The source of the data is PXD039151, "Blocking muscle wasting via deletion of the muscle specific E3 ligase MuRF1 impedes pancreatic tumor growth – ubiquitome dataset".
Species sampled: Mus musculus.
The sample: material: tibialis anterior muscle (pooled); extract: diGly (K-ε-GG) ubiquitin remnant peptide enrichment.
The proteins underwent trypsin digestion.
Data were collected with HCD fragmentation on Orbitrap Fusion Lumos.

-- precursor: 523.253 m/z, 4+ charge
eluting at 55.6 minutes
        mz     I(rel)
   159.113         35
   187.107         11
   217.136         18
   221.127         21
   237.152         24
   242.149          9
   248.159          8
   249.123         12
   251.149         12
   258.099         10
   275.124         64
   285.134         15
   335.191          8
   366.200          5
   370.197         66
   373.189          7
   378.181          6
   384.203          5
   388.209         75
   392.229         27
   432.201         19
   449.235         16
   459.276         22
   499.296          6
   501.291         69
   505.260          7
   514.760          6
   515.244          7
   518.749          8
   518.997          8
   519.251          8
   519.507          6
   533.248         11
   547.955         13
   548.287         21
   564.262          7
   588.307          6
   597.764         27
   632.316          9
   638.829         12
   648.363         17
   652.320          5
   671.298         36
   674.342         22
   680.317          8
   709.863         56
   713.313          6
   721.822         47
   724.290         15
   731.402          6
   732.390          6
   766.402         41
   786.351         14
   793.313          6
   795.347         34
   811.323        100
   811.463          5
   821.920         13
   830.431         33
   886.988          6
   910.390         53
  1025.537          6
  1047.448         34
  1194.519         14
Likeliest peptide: HHLLFTFFHVSC(cam)DNSTK (confidence 0.99)
Elemental formula: C95H136N26O26S
Bond coverage: 14 of 16
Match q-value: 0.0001
From protein: Dedicator of cytokinesis protein 9 (Dock9, Q8BIK4)
Measured neutral mass: 2088.983 Da
Order not shown by the fragments: T16-K17
Identified fragments: 159.11 (int(VS-CO)) | 187.11 (int(VS)) | 221.13 (int(FT-CO)) | 242.15 (b4-H2O^2) | 248.16 (y2) | 249.12 (int(FT)) | 251.15 (b4^2) | 275.12 (b2) | 285.13 (int(FH)) | 335.19 (y3) | 366.20 (b6-H2O^2) | 370.20 (b3-H2O) | 384.20 (int(FHV)) | 388.21 (b3) | 432.20 (y4-NH3) | 449.24 (y4) | 501.29 (b4) | 518.75 (prec-H2O^4) | 519.00 (prec-NH3^4) | 519.25 (prec-NH3^4+i) | 519.51 (prec-NH3^4+2i) | 533.25 (int(TFFH)) | 564.26 (y5) | 597.76 (y10^2) | 648.36 (b5) | 671.30 (y11^2) | 713.31 (y12-NH3^2) | 721.82 (y12^2) | 724.29 (y6) | 731.40 (b6-H2O) | 786.35 (y13-H2O^2) | 793.31 (y7-H2O) | 795.35 (y13^2) | 811.32 (y7) | 910.39 (y8) | 1025.54 (b8-H2O) | 1047.45 (y9) | 1194.52 (y10)